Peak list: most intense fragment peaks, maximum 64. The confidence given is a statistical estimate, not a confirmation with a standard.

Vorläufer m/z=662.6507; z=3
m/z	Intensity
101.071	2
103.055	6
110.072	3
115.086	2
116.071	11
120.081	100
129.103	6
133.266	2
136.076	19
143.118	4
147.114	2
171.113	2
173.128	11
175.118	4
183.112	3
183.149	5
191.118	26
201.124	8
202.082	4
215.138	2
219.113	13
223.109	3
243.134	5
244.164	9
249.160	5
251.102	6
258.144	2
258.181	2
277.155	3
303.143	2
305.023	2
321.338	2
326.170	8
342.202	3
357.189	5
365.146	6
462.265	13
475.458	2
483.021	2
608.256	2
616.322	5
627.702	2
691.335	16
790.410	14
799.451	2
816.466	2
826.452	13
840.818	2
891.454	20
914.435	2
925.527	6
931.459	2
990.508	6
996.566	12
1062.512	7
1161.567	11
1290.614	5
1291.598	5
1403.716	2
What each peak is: 147.114 = y1+, 931.459 = y7+, 1062.512 = y8+, 1161.567 = y9+, 1290.614 = y10+, 1403.716 = y11+, 219.113 = b2+, 129.103 = y1-H2O+, 258.144 = y2-NH3+, 914.435 = y7-NH3+, 191.118 = a2+, 202.082 = int. NS, 215.138 = int. LE-CO, 223.109 = int. SY-CO, 243.134 = int. LE, 249.160 = int. YL-CO, 251.102 = int. SY, 277.155 = int. YL, 342.202 = int. LEV, 365.146 = int. NSY, 101.071 = imm. Q, 120.081 = imm. F, 136.076 = imm. Y
Rank 1: FANSYLEVMNE[+14.0157]RENQK
Probability: 15%
Next best: FANSYLEVMNERE[+14.0157]NQK (15%); FANSYLEVMNER[+14.0157]ENQK (10%); something unlisted (60%)
Too few site-determining ions to place the modification firmly.

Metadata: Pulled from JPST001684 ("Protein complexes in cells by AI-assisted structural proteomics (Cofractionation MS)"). Taxonomy: Bacillus subtilis subsp. subtilis str. 168. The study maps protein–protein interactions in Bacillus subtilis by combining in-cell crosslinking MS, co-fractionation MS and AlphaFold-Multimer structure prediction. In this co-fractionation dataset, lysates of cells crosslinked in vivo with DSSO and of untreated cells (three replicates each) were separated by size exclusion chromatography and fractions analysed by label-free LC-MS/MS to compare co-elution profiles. The digesting enzyme was trypsin. Acquired on Q Exactive.